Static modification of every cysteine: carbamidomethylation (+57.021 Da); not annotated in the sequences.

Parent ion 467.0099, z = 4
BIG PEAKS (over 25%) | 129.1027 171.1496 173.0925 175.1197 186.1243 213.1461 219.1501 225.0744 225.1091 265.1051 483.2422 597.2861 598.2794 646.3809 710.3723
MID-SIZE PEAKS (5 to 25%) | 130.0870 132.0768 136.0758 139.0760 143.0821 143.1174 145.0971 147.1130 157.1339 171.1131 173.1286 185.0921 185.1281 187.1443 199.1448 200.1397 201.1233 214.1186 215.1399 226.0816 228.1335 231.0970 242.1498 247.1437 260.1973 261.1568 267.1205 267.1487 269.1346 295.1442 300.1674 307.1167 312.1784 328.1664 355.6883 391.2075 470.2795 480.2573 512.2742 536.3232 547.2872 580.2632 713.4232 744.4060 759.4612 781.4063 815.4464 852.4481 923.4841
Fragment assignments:
y1 175.12
y2 312.18
y4 483.24
y5 597.29
y6 710.37
y6(2+) 355.69
y7 781.41
y7(2+) 391.21
y8 852.45
y9 923.48
b2 199.14
y5-NH3 580.26
a2 171.15
int AAA 214.12
int VAA 242.15
int GKN 300.17
Best hit: VVGKNPTFVAAALNGNHR, confident
PTMs: none
Calculated mass: 1864.0068 Da
Mass error: +2.0 ppm
Source protein: Cyanate hydratase (cynS, A0A0K2GAS4)
Species: Nitrospira moscoviensis

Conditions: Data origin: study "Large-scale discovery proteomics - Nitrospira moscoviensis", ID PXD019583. organism=Nitrospira moscoviensis. Proteins were subjected to digestion with trypsin. The data come from Q Exactive.